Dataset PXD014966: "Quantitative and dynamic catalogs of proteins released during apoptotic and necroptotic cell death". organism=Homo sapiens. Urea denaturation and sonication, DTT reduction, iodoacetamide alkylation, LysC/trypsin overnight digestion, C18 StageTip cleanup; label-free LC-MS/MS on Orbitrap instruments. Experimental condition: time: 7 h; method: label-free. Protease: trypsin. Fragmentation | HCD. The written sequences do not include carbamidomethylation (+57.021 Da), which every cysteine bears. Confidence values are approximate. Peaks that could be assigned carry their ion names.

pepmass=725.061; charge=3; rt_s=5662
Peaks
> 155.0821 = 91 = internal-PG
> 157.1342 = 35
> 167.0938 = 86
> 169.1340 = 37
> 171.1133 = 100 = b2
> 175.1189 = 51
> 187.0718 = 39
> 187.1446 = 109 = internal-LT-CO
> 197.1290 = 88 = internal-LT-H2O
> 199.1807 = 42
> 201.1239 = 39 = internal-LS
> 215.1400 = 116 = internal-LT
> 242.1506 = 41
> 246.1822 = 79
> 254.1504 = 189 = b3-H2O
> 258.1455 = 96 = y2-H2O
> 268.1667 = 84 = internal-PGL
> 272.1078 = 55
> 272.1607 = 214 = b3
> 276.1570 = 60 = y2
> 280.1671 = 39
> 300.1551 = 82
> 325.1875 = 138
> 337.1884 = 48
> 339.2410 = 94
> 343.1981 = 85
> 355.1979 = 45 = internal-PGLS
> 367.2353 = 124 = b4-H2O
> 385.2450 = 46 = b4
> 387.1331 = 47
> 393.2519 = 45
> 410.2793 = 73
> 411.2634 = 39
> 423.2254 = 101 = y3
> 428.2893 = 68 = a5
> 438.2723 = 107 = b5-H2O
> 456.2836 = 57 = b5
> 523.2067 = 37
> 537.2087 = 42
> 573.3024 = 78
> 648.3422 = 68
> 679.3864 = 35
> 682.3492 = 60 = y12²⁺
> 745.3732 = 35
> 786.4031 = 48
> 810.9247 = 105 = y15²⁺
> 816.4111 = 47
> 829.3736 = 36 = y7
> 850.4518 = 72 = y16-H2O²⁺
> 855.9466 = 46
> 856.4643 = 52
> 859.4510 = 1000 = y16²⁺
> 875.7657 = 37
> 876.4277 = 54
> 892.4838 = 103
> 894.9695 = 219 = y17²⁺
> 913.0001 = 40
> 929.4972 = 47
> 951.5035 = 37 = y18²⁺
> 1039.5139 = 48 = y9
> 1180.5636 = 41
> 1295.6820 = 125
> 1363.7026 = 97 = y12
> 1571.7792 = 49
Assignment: GLTLAPGLSPARPLFGSDFEK - 99%
Molecular formula: C100H157N25O29
Theoretical neutral mass: 2172.1579 Da
Intensity explained: 61%
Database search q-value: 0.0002
Taxon: Homo sapiens
Order taken from the database: G1-L2, G7-S9, P10-R12, P13-L14, F15-D18, E20-K21